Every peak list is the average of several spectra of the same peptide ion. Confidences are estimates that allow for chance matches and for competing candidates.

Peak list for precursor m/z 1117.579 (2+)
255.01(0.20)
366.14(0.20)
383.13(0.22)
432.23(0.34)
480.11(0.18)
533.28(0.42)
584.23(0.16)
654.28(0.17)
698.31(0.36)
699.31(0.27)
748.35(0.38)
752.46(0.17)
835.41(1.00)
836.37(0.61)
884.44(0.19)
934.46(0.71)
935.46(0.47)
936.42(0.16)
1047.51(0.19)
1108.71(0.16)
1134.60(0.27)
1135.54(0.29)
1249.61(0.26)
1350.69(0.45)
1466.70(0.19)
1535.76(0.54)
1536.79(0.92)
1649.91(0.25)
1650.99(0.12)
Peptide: IAQGSQIADTN[Deamidated]SIVSSQTVSVK
Reliability: high
Other contenders: none
PTMs: deamidation on N11 | Molecular formula: C93H160N26O37 | Share of listed intensity explained: 74% | Order not fixed by the main ion series: I1-Q6, A8-D9, S16-Q17, V19-K22
Fragment annotation:
y4: 432.23
y5: 533.28
b7: 698.31
y7: 748.35
b8-NH3: 752.46
y8: 835.41
y8 isotope: 836.37
b9: 884.44
y9: 934.46
y9 isotope: 935.46
y10: 1047.51
prec-H2O^2: 1108.71
y11: 1134.60
y12: 1249.61
y13: 1350.69
y15: 1536.79
y16: 1649.91
y16 isotope: 1650.99

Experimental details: The sample analysed here came from Zea mays. MS2 fragmentation method: HCD. Fragment masses are of low resolution, good to about 0.5 m/z.